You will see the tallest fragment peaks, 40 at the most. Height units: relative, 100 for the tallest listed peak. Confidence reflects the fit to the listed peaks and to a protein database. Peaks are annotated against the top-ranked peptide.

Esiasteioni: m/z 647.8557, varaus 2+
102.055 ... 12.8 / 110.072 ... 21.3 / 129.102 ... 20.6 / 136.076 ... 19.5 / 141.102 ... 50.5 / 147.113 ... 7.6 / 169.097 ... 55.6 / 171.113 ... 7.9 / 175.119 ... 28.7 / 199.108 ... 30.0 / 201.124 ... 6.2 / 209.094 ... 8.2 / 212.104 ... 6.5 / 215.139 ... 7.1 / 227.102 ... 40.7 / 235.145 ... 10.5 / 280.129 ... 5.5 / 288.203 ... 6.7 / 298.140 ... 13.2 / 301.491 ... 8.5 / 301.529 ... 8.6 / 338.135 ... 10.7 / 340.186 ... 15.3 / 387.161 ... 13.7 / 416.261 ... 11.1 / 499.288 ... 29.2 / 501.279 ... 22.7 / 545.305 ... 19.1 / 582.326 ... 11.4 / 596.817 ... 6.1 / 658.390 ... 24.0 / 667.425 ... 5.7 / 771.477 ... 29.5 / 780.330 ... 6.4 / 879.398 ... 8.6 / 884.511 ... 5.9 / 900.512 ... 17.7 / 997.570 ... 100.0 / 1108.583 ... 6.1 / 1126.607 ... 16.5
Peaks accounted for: immonium E 102.055; a2 141.102; b2 169.097; y1 175.119; int PE-28 199.108; int PE-18 209.094; int PE 227.102; b3-18 280.129; y2 288.203; b3 298.140; int PEL 340.186; y3 416.261; y8^2 499.288; y4 545.305; y5 658.390; y6 771.477; y7 900.512; y8 997.570; y9 1126.607
Rank 1: APEPELLEQLR (99%)
Mods: none
Monoisotopic mass: 1293.6929 Da
Mass error: +3.1 ppm
Share of listed intensity explained: 70%
Bond coverage: 9 of 10
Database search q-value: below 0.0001
Protein: Cobaltochelatase subunit CobN (cobN, A0ABY6I545)
Protein positions: 210-220
Taxon: Streptomyces peucetius
Measured neutral mass: 1293.697 Da
Order not fixed by the main ion series: A1-P2

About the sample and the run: The sample was taken from Streptomyces peucetius subsp. caesius. Peptides were generated by digestion with trypsin. Data were collected with HCD fragmentation on Q Exactive HF.